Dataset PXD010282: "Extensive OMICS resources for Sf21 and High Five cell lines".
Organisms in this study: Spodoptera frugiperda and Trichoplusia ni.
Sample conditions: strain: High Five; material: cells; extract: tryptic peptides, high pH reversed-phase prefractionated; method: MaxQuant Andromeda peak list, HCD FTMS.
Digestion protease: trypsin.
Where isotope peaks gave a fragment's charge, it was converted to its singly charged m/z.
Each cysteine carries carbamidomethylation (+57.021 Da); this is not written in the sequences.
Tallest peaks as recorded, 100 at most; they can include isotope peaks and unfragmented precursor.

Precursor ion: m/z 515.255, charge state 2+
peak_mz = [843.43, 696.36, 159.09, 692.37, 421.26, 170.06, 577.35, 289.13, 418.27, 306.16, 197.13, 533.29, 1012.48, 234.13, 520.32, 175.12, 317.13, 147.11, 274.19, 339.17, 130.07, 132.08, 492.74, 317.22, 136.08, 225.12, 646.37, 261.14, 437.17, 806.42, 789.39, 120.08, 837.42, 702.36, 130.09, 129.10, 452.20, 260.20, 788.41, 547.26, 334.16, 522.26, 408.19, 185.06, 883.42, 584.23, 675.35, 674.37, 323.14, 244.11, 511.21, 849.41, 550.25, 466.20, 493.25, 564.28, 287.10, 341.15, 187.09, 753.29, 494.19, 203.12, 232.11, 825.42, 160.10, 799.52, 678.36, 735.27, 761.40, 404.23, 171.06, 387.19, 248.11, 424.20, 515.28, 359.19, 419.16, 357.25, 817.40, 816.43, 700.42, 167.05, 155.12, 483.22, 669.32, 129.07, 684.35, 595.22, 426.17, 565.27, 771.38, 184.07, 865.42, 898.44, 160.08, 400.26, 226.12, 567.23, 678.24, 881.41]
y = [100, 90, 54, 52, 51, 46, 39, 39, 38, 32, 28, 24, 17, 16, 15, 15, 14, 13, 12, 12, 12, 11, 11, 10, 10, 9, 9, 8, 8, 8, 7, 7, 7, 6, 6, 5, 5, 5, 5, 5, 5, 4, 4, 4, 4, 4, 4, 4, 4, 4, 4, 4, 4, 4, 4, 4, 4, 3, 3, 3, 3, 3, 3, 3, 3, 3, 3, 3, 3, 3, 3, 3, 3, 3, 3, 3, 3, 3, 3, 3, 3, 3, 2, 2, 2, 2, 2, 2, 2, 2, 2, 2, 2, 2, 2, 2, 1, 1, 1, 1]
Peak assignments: imm(F) 120.08; y1-H2O 129.10; y1-NH3 130.09; imm(Y) 136.08; y1 147.11; imm(W) 159.09; imm(W) 13C 160.10; y2 260.20; a2 306.16; y3 317.22; b2 334.16; int(DTGI) 387.19; y4-H2O 400.26; y4 418.27; int(FYD) 426.17; int(YDTG) 437.17; y5 533.29; y6 696.36; y7-H2O 825.42; y7 843.43
Best match: WFYDTGIK
How sure: secure
Modifications: none; Molecular formula: C51H68N10O13; Calculated monoisotopic mass: 1028.4967 Da; Share of listed intensity explained: 40%; Cleavages seen: 7 of 7; Taxon: Trichoplusia ni; Precursor neutral mass: 1028.495 Da